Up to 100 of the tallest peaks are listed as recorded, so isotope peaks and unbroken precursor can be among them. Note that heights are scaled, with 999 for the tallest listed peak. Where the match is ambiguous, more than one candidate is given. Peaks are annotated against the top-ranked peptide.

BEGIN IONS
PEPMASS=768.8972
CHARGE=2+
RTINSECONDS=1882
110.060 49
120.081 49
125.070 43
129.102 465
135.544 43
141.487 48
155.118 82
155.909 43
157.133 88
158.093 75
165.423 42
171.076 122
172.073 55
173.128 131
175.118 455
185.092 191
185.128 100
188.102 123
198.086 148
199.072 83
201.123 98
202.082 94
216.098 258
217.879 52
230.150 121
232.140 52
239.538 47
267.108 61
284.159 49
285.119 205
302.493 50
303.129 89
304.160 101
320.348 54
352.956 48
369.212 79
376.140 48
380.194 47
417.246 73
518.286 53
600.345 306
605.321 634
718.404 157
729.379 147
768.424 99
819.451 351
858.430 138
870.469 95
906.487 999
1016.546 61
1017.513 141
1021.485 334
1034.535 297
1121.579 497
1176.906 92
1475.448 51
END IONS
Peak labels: 158.093 is y1-17; 173.128 is a2; 175.118 is y1; 188.102 is int(NT-28); 198.086 is int(NT-18); 201.123 is b2; 202.082 is int(SN); 216.098 is int(NT); 285.119 is int(SNT-18); 303.129 is int(SNT); 304.160 is y2; 417.246 is y3; 518.286 is y4; 605.321 is y5; 718.404 is y6; 819.451 is y7; 906.487 is y8; 1016.546 is y9-18; 1017.513 is y9-17; 1034.535 is y9; 1121.579 is y10
Possible identities:
* LSNTSQSTISTIER | near certain
Modifications: none; Elemental formula: C62H109N19O26; Theoretical neutral mass: 1535.7791 Da; Error: +0.5 ppm; Explained intensity: 59%; Backbone bonds with an ion: 11 of 13; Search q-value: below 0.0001; From protein: Helix-turn-helix family protein (BG04_5725, A0A0B6ALD2); Position in protein: 29-42; Species: Priestia megaterium; Measured neutral mass: 1535.780 Da; Residues whose order the peaks leave open: L1-S2, N3-T4

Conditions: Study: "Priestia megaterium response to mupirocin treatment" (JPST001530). The material is from Priestia megaterium NBRC 15308 = ATCC 14581. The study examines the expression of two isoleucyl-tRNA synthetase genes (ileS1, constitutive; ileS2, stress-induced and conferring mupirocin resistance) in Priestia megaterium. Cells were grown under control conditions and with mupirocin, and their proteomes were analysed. Conditions of this sample: strain: NBRC 15308 (ATCC 14581). The proteins had been digested by trypsin. Measurements were performed with Q Exactive as the instrument.